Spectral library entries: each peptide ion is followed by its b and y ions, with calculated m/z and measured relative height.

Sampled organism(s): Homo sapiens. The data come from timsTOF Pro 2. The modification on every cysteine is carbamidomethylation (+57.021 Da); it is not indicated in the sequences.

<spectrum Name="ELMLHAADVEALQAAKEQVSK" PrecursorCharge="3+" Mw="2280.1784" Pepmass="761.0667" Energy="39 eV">
<mzs>234.145 333.213 374.174 487.258 494.775 551.317 555.268 586.835 590.787 624.317 647.329 695.354 700.891 718.409 758.404 789.446 793.923 829.441 860.484 881.419 897.971 954.513 974.993 980.487 988.542 1020.033 1101.626 1109.530 1180.567 1293.651 1301.706 1421.709</mzs>
<intensities>44 59 100 50 30 46 39 44 30 38 33 27 34 25 55 63 43 48 38 24 31 27 5 16 28 39 19 9 45 14 27 31</intensities>
<label>"y2+" "y3+" "b3+" "b4+" "y9++" "y10++" "b10++" "y11++" "b11++" "b5+" "b12++" "b6+" "y13++" "y6+" "y14++" "y7+" "y15++" "y16++" "y8+" "b8+" "y17++" "y18++" "b18++" "b9+" "y9+" "y19++" "y10+" "b10+" "b11+" "b12+" "y12+" "b13+"</label>
</spectrum>

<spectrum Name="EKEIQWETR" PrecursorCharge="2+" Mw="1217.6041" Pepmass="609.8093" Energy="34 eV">
<mzs>258.145 387.187 405.209 500.271 591.289 628.330 719.347 814.409 832.431 961.474 1044.500</mzs>
<intensities>40 100 69 50 34 21 32 48 56 31 25</intensities>
<label>"b2+" "b3+" "y3+" "b4+" "y4+" "b5+" "y5+" "b6+" "y6+" "y7+" "b8+"</label>
</spectrum>

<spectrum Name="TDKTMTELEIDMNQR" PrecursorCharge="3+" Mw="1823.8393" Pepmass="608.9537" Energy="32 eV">
<mzs>274.634 303.178 388.690 417.220 446.225 460.723 525.245 548.261 577.265 639.300 663.288 678.313 776.372 804.890 807.355 905.415 920.439 1018.499 1049.482 1162.566 1277.593</mzs>
<intensities>61 24 59 31 40 100 54 32 33 59 63 37 78 53 85 42 47 24 15 14 4</intensities>
<label>"y4++" "y2+" "y6++" "y3+" "b4+" "b8++" "b9++" "y4+" "b5+" "b11++" "y5+" "b6+" "y6+" "y13++" "b7+" "y7+" "b8+" "y8+" "b9+" "b10+" "b11+"</label>
</spectrum>

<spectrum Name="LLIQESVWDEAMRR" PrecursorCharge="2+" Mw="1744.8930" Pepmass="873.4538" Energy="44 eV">
<mzs>533.298 597.361 662.340 777.367 783.461 969.540 1062.515 1084.567 1149.547</mzs>
<intensities>100 68 68 54 86 25 29 50 89</intensities>
<label>"y4+" "b5+" "y5+" "y6+" "b7+" "b8+" "y8+" "b9+" "y9+"</label>
</spectrum>

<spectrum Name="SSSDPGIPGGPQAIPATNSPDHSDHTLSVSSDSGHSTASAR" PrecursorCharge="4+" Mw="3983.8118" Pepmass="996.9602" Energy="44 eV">
<mzs>531.205 644.289 729.364 1361.108 1461.693 1562.740</mzs>
<intensities>77 39 84 55 100 37</intensities>
<label>"b6+" "b7+" "y7+" "y27++" "y15+" "y16+"</label>
</spectrum>